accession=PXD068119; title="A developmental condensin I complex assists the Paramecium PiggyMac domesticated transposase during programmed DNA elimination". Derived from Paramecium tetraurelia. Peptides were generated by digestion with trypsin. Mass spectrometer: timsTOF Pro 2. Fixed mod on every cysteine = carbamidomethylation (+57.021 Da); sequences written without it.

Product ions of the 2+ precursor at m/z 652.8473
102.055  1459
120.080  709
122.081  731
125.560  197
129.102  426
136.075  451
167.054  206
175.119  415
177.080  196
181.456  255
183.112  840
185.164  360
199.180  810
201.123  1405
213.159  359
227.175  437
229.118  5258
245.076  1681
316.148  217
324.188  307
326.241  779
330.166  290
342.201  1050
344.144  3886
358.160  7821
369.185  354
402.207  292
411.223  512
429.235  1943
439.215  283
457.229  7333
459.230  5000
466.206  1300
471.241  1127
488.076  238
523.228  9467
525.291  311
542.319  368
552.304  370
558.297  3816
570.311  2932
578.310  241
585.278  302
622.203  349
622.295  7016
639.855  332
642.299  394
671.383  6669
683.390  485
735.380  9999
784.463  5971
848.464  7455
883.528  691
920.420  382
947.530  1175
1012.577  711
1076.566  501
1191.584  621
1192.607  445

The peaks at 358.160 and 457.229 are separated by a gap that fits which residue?
Here the gap is 99.069, a match for valine (V) with its residue mass of 99.068.

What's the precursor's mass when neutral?
1303.680 Da, from (m/z − 1.00728) × 2.

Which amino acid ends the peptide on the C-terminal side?
Arginine, R.

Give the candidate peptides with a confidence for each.
1. IDEVILVGGM(ox)SR | 0.99

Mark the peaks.
102.055: Imm-E
175.119: y1
185.164: int VI-28
199.180: int IL-28
201.123: a2
213.159: int VI
227.175: int IL
229.118: b2
245.076: int DE
324.188: int EVI-18
326.241: int VIL
330.166: a3
342.201: int EVI
344.144: int DEV
358.160: b3
402.207: y4-64
429.235: a4
439.215: b4-18
457.229: b4
459.230: y5-64
466.206: y4
523.228: y5
542.319: a5
552.304: b5-18
558.297: y6-64
570.311: b5
622.295: y6
671.383: y7-64
683.390: b6
735.380: y7
784.463: y8-64
848.464: y8
883.528: y9-64
947.530: y9
1012.577: y10-64
1076.566: y10

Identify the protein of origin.
Uncharacterized protein (GSPATT00026329001, A0EFB5), residues 356 to 367 (not unique: other genes encoding it, 2).

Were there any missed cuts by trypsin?
No, none.

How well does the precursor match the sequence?
We calculate m/z 652.8476, so the error is -0.4 ppm.